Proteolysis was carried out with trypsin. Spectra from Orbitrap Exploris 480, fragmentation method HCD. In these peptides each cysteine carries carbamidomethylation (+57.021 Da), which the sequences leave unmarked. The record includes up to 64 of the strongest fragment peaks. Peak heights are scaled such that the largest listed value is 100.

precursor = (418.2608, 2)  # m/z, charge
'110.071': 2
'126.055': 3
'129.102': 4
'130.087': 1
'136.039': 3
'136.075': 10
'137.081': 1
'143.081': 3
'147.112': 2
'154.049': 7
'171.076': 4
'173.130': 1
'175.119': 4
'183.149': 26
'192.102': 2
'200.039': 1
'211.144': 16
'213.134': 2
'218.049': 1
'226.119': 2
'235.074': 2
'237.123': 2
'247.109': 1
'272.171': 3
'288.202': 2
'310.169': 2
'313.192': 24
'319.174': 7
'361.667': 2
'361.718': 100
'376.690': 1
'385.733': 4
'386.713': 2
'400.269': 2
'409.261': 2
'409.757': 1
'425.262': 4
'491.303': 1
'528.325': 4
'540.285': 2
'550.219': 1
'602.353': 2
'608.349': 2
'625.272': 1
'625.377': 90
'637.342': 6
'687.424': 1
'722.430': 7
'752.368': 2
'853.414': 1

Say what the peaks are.
175.12	y1
272.17	y2
400.27	y3
528.33	y4
625.38	y5
313.19	y5++
722.43	y6
361.72	y6++
211.14	b2
608.35	y5-NH3
183.15	a2
226.12	int(PQ)

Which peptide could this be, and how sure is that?
LPPQKPR
Assignment confidence: secure, 99%

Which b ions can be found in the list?
b2.

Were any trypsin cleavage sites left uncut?
Count: 0.